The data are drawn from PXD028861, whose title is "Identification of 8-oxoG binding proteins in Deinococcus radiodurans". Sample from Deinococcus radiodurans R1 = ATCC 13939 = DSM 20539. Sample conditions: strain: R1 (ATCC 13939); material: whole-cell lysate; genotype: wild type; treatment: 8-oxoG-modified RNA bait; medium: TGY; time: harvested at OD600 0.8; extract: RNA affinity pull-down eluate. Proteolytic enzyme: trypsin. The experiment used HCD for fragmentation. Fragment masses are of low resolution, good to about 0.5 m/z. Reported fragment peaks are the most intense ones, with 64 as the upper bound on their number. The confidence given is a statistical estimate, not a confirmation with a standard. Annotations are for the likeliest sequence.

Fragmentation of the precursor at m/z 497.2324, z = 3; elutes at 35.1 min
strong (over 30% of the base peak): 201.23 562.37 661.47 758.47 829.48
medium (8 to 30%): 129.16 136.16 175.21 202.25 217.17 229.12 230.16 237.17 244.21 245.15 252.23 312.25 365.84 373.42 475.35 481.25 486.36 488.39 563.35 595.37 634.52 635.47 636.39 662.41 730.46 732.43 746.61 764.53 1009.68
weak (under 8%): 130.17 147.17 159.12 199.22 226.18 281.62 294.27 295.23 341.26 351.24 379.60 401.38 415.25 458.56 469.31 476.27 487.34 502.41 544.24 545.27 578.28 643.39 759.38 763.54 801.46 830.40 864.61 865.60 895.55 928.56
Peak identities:
175.21,y1
312.25,y2
475.35,y3
562.37,y4
661.47,y5
732.43,y6
895.55,y7
1009.68,y8
245.15,b2
481.25,b4
595.37,b5
758.47,b6
829.48,b7
415.25,b7 2+
928.56,b8
294.27,y2-H2O
295.23,y2-NH3
643.39,y5-H2O
578.28,b5-NH3
217.17,a2
136.16,Imm-Y
476.27,y3 isotope
563.35,y4 isotope
662.41,y5 isotope
759.38,b6 isotope
830.40,b7 isotope
Peptide: DEVHNYAVSYHR
Certainty: almost certain
Modifications: none
Error: +0.5 ppm
Share of listed intensity explained: 55%
Cleavages seen: 9 of 11
Protein match: UvrABC system protein C (uvrC, Q9RUN0)
Protein positions: 532-543
Observed mass: 1488.675 Da